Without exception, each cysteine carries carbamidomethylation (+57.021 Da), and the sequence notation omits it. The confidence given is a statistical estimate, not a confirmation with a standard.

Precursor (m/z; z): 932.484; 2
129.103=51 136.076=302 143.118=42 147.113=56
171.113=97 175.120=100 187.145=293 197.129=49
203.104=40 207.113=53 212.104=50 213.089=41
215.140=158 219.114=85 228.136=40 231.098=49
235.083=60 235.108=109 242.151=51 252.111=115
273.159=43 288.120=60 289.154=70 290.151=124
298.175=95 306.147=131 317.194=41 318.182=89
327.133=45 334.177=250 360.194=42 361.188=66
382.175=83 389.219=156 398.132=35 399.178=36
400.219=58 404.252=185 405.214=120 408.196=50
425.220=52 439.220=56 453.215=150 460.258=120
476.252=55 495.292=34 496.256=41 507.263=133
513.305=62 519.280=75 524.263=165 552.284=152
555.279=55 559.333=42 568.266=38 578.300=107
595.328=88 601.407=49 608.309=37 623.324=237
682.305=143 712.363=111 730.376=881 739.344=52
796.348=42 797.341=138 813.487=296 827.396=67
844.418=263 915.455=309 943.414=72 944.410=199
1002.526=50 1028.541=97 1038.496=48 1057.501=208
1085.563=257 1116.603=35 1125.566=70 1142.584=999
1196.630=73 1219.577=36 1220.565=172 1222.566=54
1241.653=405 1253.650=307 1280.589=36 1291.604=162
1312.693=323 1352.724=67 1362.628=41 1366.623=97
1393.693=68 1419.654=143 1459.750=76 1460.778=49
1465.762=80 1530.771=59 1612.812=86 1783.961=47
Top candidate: VAYAFAVGGLANPNDGSLK
Probability correct: 0.99
Calculated monoisotopic mass: 1862.9527 Da
Share of listed intensity explained: 55%
Protein match: PTS system fructose-specific EIIABC component (fruA, A0ABY3Z528)
Taxon: Streptomyces rimosus
Residues the ladder does not order: V1-A2, P13-N14, G16-L18
Fragment matches: 129.103 y1-H2O | 136.076 immonium Y | 143.118 a2 | 147.113 y1 | 171.113 b2 | 207.113 internal AY-CO | 212.104 internal NP | 219.114 internal AF | 228.136 internal AVG | 235.108 internal AY | 242.151 internal GLA | 290.151 internal AFA | 306.147 internal AYA | 318.182 internal FAV | 327.133 internal PND | 334.177 b3 | 382.175 internal YAF | 389.219 internal AFAV | 404.252 y4 | 405.214 b4 | 453.215 internal AYAF | 519.280 y5 | 552.284 b5 | 595.328 a6 | 623.324 b6 | 712.363 y7-H2O | 730.376 y7 | 827.396 y8-NH3 | 844.418 y8 | 915.455 y9 | 1028.541 y10 | 1085.563 y11 | 1125.566 y12-NH3 | 1142.584 y12 | 1241.653 y13 | 1312.693 y14 | 1459.750 y15

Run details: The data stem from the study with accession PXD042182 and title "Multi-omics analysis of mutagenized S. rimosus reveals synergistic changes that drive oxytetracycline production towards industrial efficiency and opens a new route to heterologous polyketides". The specimen is from Streptomyces rimosus subsp. rimosus. Glass-bead lysis in ammonium bicarbonate, trifluoroethanol, DTT/iodoacetamide, trypsin digestion, SepPak cleanup; nanoLC C18 67 min gradient on Q Exactive Plus, data-dependent top 10 HCD; MaxQuant label-free quantification. The sample: material: cells. Digestion enzyme: trypsin. Processing: isotope clusters collapsed and converted to charge 1; other peaks left as measured.